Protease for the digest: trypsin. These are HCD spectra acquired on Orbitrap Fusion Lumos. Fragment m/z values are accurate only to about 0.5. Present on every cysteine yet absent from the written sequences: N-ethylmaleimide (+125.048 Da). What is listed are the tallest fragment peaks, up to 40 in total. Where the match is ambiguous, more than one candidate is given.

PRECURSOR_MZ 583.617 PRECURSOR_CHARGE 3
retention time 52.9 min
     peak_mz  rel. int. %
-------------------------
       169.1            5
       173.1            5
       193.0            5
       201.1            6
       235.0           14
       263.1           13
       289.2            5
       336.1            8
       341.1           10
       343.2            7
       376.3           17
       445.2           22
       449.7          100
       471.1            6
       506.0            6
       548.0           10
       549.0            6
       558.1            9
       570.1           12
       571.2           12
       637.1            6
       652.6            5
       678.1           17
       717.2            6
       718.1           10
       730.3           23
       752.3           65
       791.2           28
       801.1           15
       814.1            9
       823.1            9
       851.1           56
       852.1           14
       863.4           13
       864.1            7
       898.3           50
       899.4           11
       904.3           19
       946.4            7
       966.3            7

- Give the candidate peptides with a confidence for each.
  HVGPDMDVPAGDIGVGGR, probability 0.99

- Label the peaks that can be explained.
  449.7 y10^2, 752.3 b7, 851.1 b8, 898.3 y10, 730.3 y8, 445.2 y5, 801.1 y9, 852.1 b8 iso1, 899.4 y10 iso1, 558.1 y6, 637.1 b6, 506.0 b5, 652.6 b13^2, 289.2 y3

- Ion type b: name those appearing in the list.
  b5, b6, b7, b8 and b13.

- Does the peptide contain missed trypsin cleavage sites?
  None were missed.